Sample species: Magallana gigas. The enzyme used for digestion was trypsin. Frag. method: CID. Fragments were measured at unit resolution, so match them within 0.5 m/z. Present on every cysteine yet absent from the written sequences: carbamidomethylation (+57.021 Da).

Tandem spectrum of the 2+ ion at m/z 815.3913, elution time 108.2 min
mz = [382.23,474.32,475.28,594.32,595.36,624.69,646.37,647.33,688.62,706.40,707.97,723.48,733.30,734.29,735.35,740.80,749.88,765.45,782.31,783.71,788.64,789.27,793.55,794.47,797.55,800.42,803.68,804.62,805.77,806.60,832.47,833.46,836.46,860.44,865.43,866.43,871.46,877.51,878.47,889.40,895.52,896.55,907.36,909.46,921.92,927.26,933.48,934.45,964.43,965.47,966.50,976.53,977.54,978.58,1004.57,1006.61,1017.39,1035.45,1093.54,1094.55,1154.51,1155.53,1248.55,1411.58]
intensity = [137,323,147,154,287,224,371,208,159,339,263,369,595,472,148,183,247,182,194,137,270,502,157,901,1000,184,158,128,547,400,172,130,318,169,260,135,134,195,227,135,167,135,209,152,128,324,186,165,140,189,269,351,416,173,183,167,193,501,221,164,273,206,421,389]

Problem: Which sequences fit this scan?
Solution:
* TTSWSTTAAQNVYSL	0.99

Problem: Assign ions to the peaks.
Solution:
382.23	y3 +YSL
595.36	y5 +NV
723.48	y6 +Q
794.47	y7 +A
865.43	y8 +A
966.50	y9 +T
1154.51	y11 +ST
765.45	b7
836.46	b8 +A
907.36	b9 +A
1035.45	b10 +Q
1248.55	b12 +NV
1411.58	b13 +Y
646.37	b6-H2O
889.40	b9-H2O
1017.39	b10-H2O
647.33	b6-H2O iso1
866.43	y8 iso1
1155.53	y11 iso1

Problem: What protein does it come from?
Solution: Isopropylmalate dehydrogenase-like domain-containing protein (A0A8W8LME8), residues 386 to 400 (not unique: other genes encoding it, 1).

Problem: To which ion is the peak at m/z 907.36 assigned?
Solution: That's b9 at m/z 907.36, in other words the first 9 residues (TTSWSTTAA), charge 1+.

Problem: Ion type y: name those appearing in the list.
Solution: y3, y5, y6, y7, y8, y9 and y11.

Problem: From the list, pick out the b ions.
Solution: b7, b8, b9, b10, b12 and b13.